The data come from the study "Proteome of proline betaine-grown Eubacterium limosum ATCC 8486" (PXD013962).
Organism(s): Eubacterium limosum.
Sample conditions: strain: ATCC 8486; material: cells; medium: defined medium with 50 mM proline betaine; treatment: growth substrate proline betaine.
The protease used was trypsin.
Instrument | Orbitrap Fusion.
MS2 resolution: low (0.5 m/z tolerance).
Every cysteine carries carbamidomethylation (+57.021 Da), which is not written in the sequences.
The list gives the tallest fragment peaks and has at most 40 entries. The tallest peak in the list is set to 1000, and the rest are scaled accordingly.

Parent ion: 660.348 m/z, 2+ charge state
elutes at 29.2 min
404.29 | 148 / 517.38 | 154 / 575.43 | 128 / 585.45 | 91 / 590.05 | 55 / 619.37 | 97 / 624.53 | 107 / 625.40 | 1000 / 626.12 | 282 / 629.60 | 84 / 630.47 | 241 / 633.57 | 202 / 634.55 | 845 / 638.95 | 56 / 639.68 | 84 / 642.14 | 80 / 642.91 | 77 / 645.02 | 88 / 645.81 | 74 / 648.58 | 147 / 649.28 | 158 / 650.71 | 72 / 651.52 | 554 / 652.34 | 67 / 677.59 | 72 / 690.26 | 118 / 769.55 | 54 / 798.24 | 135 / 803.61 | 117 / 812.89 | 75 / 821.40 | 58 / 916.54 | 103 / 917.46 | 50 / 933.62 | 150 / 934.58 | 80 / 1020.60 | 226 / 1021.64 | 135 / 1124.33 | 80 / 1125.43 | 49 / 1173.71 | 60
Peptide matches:
#1 GLESN(+0.98)GMILSAVK (95%)
Mods: deamidation on N5 | Monoisotopic mass: 1318.6803 Da | Explained intensity: 33% | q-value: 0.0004
Ions assigned:
- 651.52: precursor-H2O++
- 630.47: y6
- 1020.60: y10
- 517.38: y5
- 933.62: y9
- 404.29: y4
- 1021.64: y10 13C
- 575.43: y11++
- 690.26: b7
- 916.54: b9
- 934.58: y9 13C
- 1173.71: b12
- 917.46: b9 13C